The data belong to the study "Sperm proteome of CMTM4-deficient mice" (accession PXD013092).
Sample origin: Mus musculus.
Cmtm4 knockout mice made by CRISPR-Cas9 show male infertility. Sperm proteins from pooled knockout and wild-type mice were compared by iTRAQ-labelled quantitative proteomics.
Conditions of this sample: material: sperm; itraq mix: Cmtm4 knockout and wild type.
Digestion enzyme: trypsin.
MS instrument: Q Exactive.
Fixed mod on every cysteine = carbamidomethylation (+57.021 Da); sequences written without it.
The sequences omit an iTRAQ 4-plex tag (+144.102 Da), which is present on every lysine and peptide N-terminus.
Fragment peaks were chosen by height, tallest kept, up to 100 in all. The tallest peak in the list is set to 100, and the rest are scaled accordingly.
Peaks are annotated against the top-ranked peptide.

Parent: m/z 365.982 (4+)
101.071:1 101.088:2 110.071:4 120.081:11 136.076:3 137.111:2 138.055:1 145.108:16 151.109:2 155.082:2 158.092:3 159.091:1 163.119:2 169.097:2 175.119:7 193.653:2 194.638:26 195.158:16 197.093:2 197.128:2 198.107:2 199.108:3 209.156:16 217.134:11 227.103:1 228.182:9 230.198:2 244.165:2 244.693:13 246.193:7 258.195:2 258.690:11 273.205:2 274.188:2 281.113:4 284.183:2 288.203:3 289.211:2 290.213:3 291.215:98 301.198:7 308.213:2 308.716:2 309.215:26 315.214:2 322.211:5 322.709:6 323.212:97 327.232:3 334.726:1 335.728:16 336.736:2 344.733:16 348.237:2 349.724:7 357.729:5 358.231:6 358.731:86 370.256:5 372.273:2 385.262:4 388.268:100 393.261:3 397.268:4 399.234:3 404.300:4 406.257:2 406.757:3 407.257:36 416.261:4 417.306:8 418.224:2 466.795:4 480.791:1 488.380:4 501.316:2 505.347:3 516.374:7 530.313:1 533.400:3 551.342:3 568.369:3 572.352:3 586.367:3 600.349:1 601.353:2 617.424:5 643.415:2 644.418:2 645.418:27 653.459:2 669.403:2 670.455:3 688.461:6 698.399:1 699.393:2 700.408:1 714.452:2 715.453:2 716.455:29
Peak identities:
291.215  y1 +K
388.268  y2 +P
194.638  y2++
417.306  b1 +K
209.156  b1++
516.374  b2 +V
258.690  b2++
645.418  b3 +E
323.212  b3++
716.455  b4 +A
358.731  b4++
407.257  b5++ +P
480.791  b6++ +F
273.205  y1-H2O
274.188  y1-NH3
370.256  y2-H2O
349.724  b4-H2O++
488.380  a2
617.424  a3
688.461  a4
169.097  int AP
120.081  immonium F
145.108  tag ion
Peptide call: KVEAPFIPK
Probability correct: 90%
PTMs: only the fixed ones
Share of listed intensity explained: 67%
Bond coverage: 8 of 8
Precursor neutral mass: 1459.899 Da
Order not shown by the fragments: none